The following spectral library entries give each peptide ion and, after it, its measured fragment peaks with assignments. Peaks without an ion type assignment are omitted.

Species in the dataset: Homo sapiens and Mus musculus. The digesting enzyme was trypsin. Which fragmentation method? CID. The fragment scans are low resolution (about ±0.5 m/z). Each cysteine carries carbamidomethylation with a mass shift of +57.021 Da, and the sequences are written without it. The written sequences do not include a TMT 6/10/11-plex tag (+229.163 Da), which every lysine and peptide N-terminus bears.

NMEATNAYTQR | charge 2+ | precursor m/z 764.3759
peak 344.15 I=415 = b1
peak 404.32 I=88 = y3
peak 447.21 I=236 = a2
peak 475.23 I=158 = b2
peak 576.36 I=284 = a3
peak 604.11 I=569 = b3
peak 620.43 I=84 = y5-H2O
peak 752.14 I=180 = y6
peak 755.69 I=999 = precursor-H2O++
peak 776.39 I=140 = b5
peak 853.20 I=215 = y7
peak 890.28 I=212 = b6
peak 924.22 I=277 = y8
peak 1053.46 I=85 = y9
peak 1124.47 I=275 = b8
peak 1353.53 I=91 = b10
Confidence: confident, 99%

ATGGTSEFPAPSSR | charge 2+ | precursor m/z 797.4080
peak 301.25 I=173 = b1
peak 402.22 I=105 = b2
peak 446.31 I=114 = y4
peak 459.17 I=73 = b3
peak 517.00 I=81 = y5
peak 596.94 I=153 = y12++
peak 614.23 I=337 = y6
peak 615.35 I=108 = y6 M+1
peak 617.06 I=89 = b5
peak 686.34 I=72 = b6-H2O
peak 704.45 I=62 = b6
peak 761.30 I=999 = y7
peak 762.47 I=264 = y7 M+1
peak 788.22 I=452 = precursor-H2O++
peak 833.38 I=971 = b7
peak 834.41 I=194 = b7 M+1
peak 890.38 I=70 = y8
peak 959.29 I=74 = y9-H2O
peak 962.49 I=84 = b8-H2O
peak 977.38 I=76 = y9
peak 980.29 I=345 = b8
peak 1078.34 I=121 = y10
peak 1130.38 I=44 = b10-H2O
peak 1148.29 I=573 = b10
peak 1149.44 I=196 = b10 M+1
peak 1192.58 I=161 = y12
peak 1332.59 I=52 = b12
Confidence: confident, 99%

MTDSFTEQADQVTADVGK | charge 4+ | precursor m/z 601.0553
peak 376.19 I=130 = y1
peak 377.17 I=38 = y1 M+1
peak 433.21 I=999 = y2
peak 581.30 I=85 = y9++
peak 616.85 I=64 = y10++
peak 620.84 I=216 = b9++
peak 647.31 I=127 = y4
Confidence: confident, 99%

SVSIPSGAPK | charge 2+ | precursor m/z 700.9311
peak 317.22 I=31 = b1
peak 376.29 I=55 = y1
peak 388.25 I=29 = a2
peak 416.27 I=64 = b2
peak 473.32 I=307 = y2
peak 475.16 I=25 = a3
peak 485.35 I=42 = b3-H2O
peak 503.07 I=219 = b3
peak 588.25 I=109 = a4
peak 598.21 I=172 = b4-H2O
peak 599.35 I=38 = b4-H2O M+1
peak 601.15 I=36 = y4
peak 602.16 I=12 = y4 M+1
peak 616.23 I=421 = b4
peak 617.29 I=82 = b4 M+1
peak 691.89 I=106 = precursor-H2O++
peak 785.62 I=999 = y6
peak 898.39 I=59 = y7
peak 899.34 I=22 = y7 M+1
peak 900.44 I=28 = a8
peak 928.40 I=116 = b8
peak 929.35 I=36 = b8 M+1
peak 985.43 I=65 = y8
peak 986.38 I=18 = y8 M+1
Confidence: confident, 99%